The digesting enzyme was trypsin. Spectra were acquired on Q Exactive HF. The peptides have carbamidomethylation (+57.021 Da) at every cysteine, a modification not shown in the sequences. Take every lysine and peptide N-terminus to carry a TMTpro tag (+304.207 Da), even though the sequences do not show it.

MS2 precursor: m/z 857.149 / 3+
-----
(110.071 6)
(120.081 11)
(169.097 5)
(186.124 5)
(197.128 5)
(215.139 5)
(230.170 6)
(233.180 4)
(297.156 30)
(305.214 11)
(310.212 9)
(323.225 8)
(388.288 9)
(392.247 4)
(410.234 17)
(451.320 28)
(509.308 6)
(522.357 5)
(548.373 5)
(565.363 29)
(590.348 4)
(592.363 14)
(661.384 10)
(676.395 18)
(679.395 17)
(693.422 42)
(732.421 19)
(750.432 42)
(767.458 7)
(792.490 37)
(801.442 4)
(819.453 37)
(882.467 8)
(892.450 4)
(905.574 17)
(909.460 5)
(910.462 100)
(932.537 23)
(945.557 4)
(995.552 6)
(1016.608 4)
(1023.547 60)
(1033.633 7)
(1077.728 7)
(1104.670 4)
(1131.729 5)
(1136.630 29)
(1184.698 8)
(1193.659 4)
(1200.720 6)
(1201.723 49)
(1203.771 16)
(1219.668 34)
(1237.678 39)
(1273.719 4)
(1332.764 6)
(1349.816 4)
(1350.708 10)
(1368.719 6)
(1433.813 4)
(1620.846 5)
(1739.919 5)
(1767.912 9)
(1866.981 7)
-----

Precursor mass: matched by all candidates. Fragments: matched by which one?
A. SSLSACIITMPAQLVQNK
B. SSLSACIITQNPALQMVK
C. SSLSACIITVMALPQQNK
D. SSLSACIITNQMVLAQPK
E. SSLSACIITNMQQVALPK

The answer is A, SSLSACIITMPAQLVQNK. Count the b and y ions that match: 19 for A, 11 for B, 13 for C, 12 for D and 12 for E.

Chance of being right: 99%
Peaks accounted for:
mz,ion
169.097,internal PA
197.128,internal IT-H2O
215.139,internal IT
297.156,internal PAQ
305.214,whole tag
392.247,b1
451.320,y1
509.308,internal PAQLV
565.363,y2
592.363,b3
661.384,b4-H2O
676.395,y3-NH3
679.395,b4
693.422,y3
732.421,b5-H2O
750.432,b5
792.490,y4
882.467,a6
892.450,b6-H2O
905.574,y5
910.462,b6
995.552,a7
1016.608,y6-NH3
1023.547,b7
1033.633,y6
1104.670,y7
1136.630,b8
1184.698,y8-NH3
1201.723,y8
1219.668,b9-H2O
1237.678,b9
1332.764,y9
1350.708,b10-H2O
1368.719,b10
1433.813,y10